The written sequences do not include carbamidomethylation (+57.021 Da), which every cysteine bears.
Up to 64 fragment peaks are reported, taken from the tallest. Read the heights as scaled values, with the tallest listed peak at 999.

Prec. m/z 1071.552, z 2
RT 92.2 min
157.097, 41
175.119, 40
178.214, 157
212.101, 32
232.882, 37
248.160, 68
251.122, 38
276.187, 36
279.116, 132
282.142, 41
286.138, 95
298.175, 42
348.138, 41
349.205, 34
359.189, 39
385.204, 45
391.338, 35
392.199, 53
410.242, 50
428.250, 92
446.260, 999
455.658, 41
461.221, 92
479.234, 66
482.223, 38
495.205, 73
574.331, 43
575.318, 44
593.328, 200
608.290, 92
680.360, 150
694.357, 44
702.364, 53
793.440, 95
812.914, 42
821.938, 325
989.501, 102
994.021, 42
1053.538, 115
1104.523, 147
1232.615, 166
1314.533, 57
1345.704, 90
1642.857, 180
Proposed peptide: GVEVDPSLIKDTWHQVYR (secure, 99%)
Formula: C97H148N26O29; Backbone bonds with an ion: 10 of 17; From protein: Dynamin-like GTPase OPA1, mitochondrial (OPA1, O60313); Precursor neutral mass: 2141.089 Da; Residues whose order the peaks leave open: G1-V2, P6-L8, T12-W13, H14-Y17
Fragment assignments:
ion	m/z
y13²⁺	821.938
y13	1642.857
y9	1232.615
y8	1104.523
y7	989.501
b3	286.138
y9-NH3²⁺	608.290
y10	1345.704
y5	702.364
b4	385.204
internal-PSL	298.175
b2	157.097
y1	175.119
b5-H2O	482.223

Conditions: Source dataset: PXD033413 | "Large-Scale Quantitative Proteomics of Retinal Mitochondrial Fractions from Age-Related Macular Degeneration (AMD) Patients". Organism: Homo sapiens. The sample: material: retinal pigment epithelium, organelle-enriched fraction; clinical group: no AMD (Minnesota Grading System stage 1). Proteolysis was carried out with trypsin. The spectra were recorded on Orbitrap Fusion Lumos.